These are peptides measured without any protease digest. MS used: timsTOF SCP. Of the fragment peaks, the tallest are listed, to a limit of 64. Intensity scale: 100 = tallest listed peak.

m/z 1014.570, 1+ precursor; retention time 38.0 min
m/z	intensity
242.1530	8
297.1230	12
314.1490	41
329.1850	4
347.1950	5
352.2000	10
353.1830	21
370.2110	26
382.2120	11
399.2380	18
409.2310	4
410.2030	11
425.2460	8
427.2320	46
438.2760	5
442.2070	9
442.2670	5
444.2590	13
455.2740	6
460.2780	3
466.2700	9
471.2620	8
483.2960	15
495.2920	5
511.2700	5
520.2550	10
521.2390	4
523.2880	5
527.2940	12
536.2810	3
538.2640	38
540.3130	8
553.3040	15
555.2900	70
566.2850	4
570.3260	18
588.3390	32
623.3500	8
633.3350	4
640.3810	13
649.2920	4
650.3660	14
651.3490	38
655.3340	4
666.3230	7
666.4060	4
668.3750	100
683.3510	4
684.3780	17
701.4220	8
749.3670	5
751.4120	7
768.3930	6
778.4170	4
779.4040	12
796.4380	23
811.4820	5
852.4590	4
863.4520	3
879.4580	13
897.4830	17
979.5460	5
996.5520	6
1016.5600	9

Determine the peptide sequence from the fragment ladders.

The precursor at m/z 1014.570, charge 1+, has a neutral mass of 1013.563 Da.

y series from the C-terminal end, starting value H2O + H+ (19.018):
y 347.1950: +328.1772 = an unresolved gap
y 460.2780: +113.0830 = L/I
y 588.3390: +128.0610 = Q
y 701.4220: +113.0830 = L/I
Remaining mass between the last y ion and MH+: 313.15 = an unresolved gap

b fragments, read from the N-terminus, starting with one proton (1.007):
b 314.1490: +313.1417 = an unresolved gap
b 427.2320: +113.0830 = L/I
b 555.2900: +128.0580 = Q
b 668.3750: +113.0850 = L/I
b 796.4380: +128.0630 = Q
b 897.4830: +101.0450 = T
How far from the last b ion to MH+ minus water? 99.08 = V

The steps fix {313.1417}LQLQTV, where a mass stands for residues that they leave open. L stands for leucine or isoleucine, which have the same mass.

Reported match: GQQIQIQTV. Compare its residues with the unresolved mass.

- GQQ: calculated 313.139, observed 313.1417
Total: 1013.551 Da calculated, 1013.563 Da from the precursor.

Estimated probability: 99%
Peak identities: 347.20 -> y3; 460.28 -> y4; 588.34 -> y5; 701.42 -> y6; 314.15 -> b3; 427.23 -> b4; 555.29 -> b5; 668.38 -> b6; 796.44 -> b7; 897.48 -> b8; 329.19 -> y3-H2O; 442.27 -> y4-H2O; 570.33 -> y5-H2O; 410.20 -> b4-NH3; 538.26 -> b5-NH3; 650.37 -> b6-H2O; 651.35 -> b6-NH3; 778.42 -> b7-H2O; 779.40 -> b7-NH3; 399.24 -> a4; 527.29 -> a5; 640.38 -> a6; 996.55 -> prec-H2O; 242.15 -> internal QI; 370.21 -> internal QQI; 471.26 -> internal QIQT; 483.30 -> internal QIQI